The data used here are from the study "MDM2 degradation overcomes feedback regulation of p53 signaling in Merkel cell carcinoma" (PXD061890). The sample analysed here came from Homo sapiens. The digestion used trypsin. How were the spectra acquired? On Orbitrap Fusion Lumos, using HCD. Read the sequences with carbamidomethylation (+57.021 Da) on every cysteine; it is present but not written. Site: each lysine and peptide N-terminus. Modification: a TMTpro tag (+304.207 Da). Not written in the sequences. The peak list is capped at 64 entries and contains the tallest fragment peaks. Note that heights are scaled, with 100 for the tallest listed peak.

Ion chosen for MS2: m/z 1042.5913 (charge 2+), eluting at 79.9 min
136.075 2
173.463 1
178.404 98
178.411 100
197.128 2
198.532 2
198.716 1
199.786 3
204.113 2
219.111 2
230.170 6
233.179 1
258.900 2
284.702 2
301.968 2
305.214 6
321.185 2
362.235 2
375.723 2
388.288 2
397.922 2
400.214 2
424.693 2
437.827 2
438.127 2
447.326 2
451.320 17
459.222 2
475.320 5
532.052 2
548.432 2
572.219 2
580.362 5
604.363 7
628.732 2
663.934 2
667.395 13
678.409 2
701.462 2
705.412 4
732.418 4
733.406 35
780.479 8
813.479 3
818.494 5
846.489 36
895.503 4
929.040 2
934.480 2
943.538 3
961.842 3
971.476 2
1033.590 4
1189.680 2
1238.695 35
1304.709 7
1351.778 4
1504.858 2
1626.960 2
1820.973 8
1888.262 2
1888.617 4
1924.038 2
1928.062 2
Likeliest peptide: GLEEIPVFDISEK (99%)
Formula: C83[13C]14H156N16[15N]4O29; Error: -0.8 ppm; Backbone bonds with an ion: 11 of 12; Taxon: Homo sapiens; Neutral mass: 2083.168 Da
Peak assignments:
136.075 2 unknown
173.463 1 unknown
178.404 98 unknown
178.411 100 unknown
197.128 2 unknown
198.532 2 unknown
198.716 1 unknown
199.786 3 unknown
204.113 2 unknown
219.111 2 unknown
230.170 6 unknown
233.179 1 unknown
258.900 2 unknown
284.702 2 unknown
301.968 2 unknown
305.214 6 tag ion
321.185 2 unknown
362.235 2 b1
375.723 2 unknown
388.288 2 unknown
397.922 2 unknown
400.214 2 unknown
424.693 2 unknown
437.827 2 unknown
438.127 2 unknown
447.326 2 a2
451.320 17 y1
459.222 2 internal PVFD
475.320 5 b2
532.052 2 unknown
548.432 2 unknown
572.219 2 unknown
580.362 5 y2
604.363 7 b3
628.732 2 unknown
663.934 2 unknown
667.395 13 y3
678.409 2 unknown
701.462 2 unknown
705.412 4 a4
732.418 4 unknown
733.406 35 b4
780.479 8 y4
813.479 3 unknown
818.494 5 a5
846.489 36 b5
895.503 4 y5
929.040 2 unknown
934.480 2 unknown
943.538 3 b6
961.842 3 unknown
971.476 2 unknown
1033.590 4 p-H2O^2+
1189.680 2 b8
1238.695 35 y8
1304.709 7 b9
1351.778 4 y9
1504.858 2 unknown
1626.960 2 unknown
1820.973 8 unknown
1888.262 2 unknown
1888.617 4 unknown
1924.038 2 unknown
1928.062 2 unknown